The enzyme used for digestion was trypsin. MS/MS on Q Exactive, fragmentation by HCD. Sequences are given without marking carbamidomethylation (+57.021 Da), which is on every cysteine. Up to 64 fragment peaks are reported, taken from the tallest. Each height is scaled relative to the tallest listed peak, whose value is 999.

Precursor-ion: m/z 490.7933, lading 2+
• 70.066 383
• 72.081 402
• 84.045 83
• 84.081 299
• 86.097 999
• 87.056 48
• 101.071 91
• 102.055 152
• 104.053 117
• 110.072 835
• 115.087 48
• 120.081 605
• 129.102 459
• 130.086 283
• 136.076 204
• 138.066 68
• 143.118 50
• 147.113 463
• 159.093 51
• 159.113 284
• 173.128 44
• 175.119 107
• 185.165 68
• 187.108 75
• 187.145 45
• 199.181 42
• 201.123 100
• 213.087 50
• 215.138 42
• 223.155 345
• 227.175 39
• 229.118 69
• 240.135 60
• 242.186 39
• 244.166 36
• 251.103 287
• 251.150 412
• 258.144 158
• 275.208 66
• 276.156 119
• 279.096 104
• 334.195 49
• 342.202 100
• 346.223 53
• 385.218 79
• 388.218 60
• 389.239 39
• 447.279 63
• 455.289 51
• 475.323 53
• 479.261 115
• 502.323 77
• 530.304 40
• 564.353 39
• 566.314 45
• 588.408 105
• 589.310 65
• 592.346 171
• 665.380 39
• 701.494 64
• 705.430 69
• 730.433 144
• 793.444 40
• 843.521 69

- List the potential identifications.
  1. HLLDLLEK - confident, 99%

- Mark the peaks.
  Imm-E-H2O at 84.045, Imm-K-NH3 at 84.081, Imm-L/I at 86.097, Imm-E at 102.055, Imm-H at 110.072, y1-H2O at 129.102, y1-NH3 at 130.086, y1 at 147.113, internal-LL-CO at 199.181, internal-LD-CO at 201.123, a2 at 223.155, internal-LL at 227.175, internal-LD at 229.118, b4^2 at 240.135, b2 at 251.150, y2-H2O at 258.144, y2 at 276.156, internal-LLD at 342.202, b3-H2O at 346.223, y3 at 389.239, internal-LLDL at 455.289, b4 at 479.261, y4 at 502.323, a5 at 564.353, b5 at 592.346, b6 at 705.430, y6 at 730.433, y7 at 843.521